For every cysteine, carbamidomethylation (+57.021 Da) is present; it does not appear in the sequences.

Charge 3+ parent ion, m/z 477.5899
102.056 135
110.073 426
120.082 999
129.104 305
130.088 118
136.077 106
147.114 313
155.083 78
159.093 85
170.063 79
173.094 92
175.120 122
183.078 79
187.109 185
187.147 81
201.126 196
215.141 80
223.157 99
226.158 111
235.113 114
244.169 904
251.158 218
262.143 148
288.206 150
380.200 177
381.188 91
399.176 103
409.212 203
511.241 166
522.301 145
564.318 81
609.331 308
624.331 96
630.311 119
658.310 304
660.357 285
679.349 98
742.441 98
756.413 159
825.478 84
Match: IHEMFLSTLDPK
Confidence in the match: 99%
Not ruled out: n/a
Cleavages seen: 7 of 11 | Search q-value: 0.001 | Taxon: Homo sapiens | Observed mass: 1429.748 Da
Peaks accounted for:
- Imm-F, 120.08
- y2, 244.17
- Imm-H, 110.07
- y1, 147.11
- y1-18, 129.10
- b5, 658.31
- y6, 660.36
- b2, 251.16
- internal LS, 201.13
- b3, 380.20
- b4, 511.24
- Imm-E, 102.06
- a5, 630.31
- y1-17, 130.09
- y2-18, 226.16
- a2, 223.16
- internal TL-28, 187.15
- internal TL, 215.14

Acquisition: The sample was sourced from Homo sapiens. Conditions of this sample: strain: HK-2; material: cells. Peptides were generated by digestion with trypsin. Mass spectrometer: Q Exactive. Fragmentation method: HCD.